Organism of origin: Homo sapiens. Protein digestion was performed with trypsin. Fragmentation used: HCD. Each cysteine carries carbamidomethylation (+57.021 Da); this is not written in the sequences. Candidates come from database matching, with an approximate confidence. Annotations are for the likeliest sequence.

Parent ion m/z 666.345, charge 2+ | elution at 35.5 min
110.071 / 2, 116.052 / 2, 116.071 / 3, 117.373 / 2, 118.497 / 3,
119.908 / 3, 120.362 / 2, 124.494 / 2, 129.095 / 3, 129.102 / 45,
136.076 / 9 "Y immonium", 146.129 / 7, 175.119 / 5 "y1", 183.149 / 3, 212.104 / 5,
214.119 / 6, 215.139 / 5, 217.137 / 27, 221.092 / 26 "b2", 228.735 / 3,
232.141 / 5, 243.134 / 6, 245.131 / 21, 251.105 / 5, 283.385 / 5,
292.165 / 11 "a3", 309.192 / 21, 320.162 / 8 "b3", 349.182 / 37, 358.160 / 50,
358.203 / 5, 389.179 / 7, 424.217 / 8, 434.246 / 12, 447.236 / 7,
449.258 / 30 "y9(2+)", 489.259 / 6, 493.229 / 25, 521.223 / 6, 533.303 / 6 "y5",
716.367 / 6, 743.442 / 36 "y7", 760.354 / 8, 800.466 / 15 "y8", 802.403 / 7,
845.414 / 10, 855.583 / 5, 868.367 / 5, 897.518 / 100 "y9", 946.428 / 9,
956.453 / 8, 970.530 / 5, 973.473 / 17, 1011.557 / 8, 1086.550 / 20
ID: YGVN(+0.98)PGPIVGTTR
Estimated confidence: uncertain
Other possibilities: YGVNPGPIVGTTR with an M+1 precursor - uncertain
Protein: Lamina-associated polypeptide 2, isoform alpha (TMPO, P42166); Location: 127-139; Organism: Homo sapiens; Neutral mass: 1330.675 Da